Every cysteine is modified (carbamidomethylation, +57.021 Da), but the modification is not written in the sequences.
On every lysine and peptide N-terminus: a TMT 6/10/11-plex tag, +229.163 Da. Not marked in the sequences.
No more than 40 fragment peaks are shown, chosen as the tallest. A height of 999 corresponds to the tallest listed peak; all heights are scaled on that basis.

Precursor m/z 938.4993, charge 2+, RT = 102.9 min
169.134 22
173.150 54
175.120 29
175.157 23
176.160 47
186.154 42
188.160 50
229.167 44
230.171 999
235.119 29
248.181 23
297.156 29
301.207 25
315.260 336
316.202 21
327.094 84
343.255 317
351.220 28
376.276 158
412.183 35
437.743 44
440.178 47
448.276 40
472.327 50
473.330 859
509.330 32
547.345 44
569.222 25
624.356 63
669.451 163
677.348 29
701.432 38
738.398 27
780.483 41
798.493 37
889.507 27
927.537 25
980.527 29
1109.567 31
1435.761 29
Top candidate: IPS(ph)DNLEEPVPK
Estimated confidence: 99%
Chemical formula: C75[13C]8H137N16[15N]2O28P
Backbone bonds with an ion: 6 of 11
Organism: Mus musculus
Measured neutral mass: 1874.984 Da
Annotated peaks: y1 at 376.276, y2 at 473.330, y4 at 669.451, y5 at 798.493, y6 at 927.537, b1 at 343.255, y5-H2O at 780.483, y11-H3PO4 at 1435.761, b3-H3PO4 at 509.330, b4-H3PO4 at 624.356, b5-H3PO4 at 738.398, b7-H3PO4 at 980.527, b8-H3PO4 at 1109.567, a1 at 315.260, p-H3PO4 2+ at 889.507, intact tag at 230.171

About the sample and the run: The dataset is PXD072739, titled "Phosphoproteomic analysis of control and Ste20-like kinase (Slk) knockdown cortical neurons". The sample is from Mus musculus. The study asks which phosphorylation sites in mouse cortical neurons depend on the kinase SLK. Cultured neurons were transduced with control or shRNA against Slk lentivirus (5 replicates each), TMT10plex-labelled, combined, phospho-enriched and fractionated, so each run holds all conditions mixed. The sample: material: cultured cortical neurons; time: 14-15 days in vitro; medium: Basal Medium Eagle with B-27, FBS, glucose, L-glutamine; extract: phosphopeptide enrichment; mixed conditions: control vector (channels 126-128C) and Slk knockdown shRNA (channels 129N-131). The protease used was trypsin. Acquisition: HCD on Q Exactive.